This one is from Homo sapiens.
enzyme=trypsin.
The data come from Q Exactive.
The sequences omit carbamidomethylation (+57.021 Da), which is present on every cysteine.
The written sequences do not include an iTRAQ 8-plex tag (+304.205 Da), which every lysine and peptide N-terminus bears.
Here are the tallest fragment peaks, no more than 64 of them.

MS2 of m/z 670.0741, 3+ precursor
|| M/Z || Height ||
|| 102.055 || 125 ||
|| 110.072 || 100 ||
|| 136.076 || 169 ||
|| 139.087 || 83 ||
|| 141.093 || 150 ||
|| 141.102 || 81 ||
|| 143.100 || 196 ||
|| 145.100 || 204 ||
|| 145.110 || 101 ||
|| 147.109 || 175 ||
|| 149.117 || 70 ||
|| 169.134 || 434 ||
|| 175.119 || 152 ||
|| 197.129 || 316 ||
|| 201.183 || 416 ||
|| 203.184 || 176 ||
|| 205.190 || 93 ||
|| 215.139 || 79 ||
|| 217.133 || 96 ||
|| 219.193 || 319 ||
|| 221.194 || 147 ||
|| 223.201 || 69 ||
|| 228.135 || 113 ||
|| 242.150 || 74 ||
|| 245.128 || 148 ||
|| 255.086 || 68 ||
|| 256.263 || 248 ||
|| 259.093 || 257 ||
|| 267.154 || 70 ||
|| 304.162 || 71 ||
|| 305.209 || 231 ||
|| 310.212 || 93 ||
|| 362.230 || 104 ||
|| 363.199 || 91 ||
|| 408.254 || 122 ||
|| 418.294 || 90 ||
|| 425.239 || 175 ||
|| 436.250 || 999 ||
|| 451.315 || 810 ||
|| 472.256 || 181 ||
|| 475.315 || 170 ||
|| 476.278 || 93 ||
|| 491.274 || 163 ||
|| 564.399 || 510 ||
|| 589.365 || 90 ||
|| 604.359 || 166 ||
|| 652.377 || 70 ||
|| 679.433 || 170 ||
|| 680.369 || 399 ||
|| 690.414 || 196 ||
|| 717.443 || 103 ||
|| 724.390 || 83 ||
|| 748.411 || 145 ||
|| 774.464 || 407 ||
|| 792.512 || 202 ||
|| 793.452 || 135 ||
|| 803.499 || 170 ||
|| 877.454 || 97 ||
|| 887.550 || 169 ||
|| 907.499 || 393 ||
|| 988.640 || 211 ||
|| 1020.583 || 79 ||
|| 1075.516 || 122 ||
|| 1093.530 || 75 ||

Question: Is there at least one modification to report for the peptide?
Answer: No, none.

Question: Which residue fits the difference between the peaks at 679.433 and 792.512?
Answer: Measured gap 113.079 versus residue mass 113.084: a match to leucine or isoleucine (L/I).

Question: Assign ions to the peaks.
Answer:
mz,ion
451.32,y1
564.40,y2
679.43,y3
792.51,y4
988.64,y6
436.25,b1
680.37,b3
793.45,b4
907.50,b5
1020.58,b6
408.25,a1
652.38,a3
310.21,int. IPV
425.24,int. PVLD
472.26,int. PFIN
305.21,whole tag

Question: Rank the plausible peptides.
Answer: MPFINIPVLDIK
Confidence in the match: 0.99
Likely co-fragmented peptide: GLGTDEESILTLLTSR, charge 3, m/z 670.37; its peaks: y1 175.12, y3 363.20, b2 475.32, y4 476.28, y5 589.37, y6 690.41, b5 748.41, y7 803.50, b6 877.45, b8 1093.53